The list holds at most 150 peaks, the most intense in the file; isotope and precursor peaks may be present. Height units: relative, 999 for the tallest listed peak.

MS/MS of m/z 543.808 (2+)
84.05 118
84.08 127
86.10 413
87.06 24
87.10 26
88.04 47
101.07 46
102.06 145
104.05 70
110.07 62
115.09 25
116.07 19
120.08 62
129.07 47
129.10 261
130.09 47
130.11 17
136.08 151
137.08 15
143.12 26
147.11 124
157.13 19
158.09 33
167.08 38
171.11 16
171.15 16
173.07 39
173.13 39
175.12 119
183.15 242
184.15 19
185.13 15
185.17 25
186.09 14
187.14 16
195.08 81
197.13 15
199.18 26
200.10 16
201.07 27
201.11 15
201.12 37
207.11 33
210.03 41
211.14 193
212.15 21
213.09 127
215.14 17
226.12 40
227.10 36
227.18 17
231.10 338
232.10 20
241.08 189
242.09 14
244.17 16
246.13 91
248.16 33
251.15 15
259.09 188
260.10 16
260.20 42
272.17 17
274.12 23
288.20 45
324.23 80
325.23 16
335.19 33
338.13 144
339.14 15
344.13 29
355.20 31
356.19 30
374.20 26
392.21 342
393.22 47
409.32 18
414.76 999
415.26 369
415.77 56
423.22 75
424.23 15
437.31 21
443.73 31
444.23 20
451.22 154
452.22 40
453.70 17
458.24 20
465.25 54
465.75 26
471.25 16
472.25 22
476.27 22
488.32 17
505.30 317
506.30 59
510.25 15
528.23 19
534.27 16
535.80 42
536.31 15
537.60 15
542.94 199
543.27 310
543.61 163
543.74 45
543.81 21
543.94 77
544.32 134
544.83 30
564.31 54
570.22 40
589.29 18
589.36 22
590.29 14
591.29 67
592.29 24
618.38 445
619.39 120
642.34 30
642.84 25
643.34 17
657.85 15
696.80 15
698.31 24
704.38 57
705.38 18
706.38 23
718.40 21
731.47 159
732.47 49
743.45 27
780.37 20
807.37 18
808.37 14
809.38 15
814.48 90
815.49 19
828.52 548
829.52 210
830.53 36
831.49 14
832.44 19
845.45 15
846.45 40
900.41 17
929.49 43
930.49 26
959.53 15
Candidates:
  Q[Deamidated]EPLLIGSTK 99%
Modifications: deamidation on Q1
Formula: C48H83N11O17
Calculated monoisotopic mass: 1085.5968 Da
Backbone bonds with an ion: 8 of 9
From protein: Fatty acid synthase (FASN, P49327)
Residues: 317-326
Order not shown by the fragments: Q1-E2
Assigned peaks:
* 414.76 = y8^2
* 828.52 = y8
* 618.38 = y6
* 86.10 = imm L/I
* 415.26 = y8^2 M+1
* 392.21 = y4
* 231.10 = a2
* 505.30 = y5
* 129.10 = y1-H2O
* 183.15 = internal PL-CO
* 829.52 = y8 M+1
* 211.14 = internal PL
* 241.08 = b2-H2O
* 259.09 = b2
* 731.47 = y7
* 451.22 = b4-H2O
* 102.06 = a1
* 338.13 = b3-H2O
* 84.08 = imm K-NH3
* 147.11 = y1
* 619.39 = y6 M+1
* 84.05 = imm E-H2O
* 324.23 = internal PLL
* 506.30 = y5 M+1
* 415.77 = y8^2 M+2
* 564.31 = b5-H2O
* 732.47 = y7 M+1
* 393.22 = y4 M+1
* 130.09 = y1-NH3
* 452.22 = b4-H2O M+1
* 227.10 = internal EP
* 830.53 = y8 M+2
* 335.19 = y3
* 248.16 = y2
* 143.12 = internal IG-CO
* 87.10 = imm L/I M+1
* 199.18 = internal LL-CO
* 374.20 = y4-H2O
* 437.31 = internal PLLI
* 212.15 = internal PL M+1
* 543.81 = precursor^2
* 232.10 = a2 M+1
* 184.15 = internal PL-CO M+1
* 130.11 = y1-H2O M+1
* 227.18 = internal LL
* 171.11 = internal IG
* 260.10 = b2 M+1
* 325.23 = internal PLL M+1
* 339.14 = b3-H2O M+1
* 242.09 = b2-H2O M+1

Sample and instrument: The biological source of the sample is Homo sapiens. Sample details: material: glioblastoma cell line cells. Peptide fragmentation: HCD.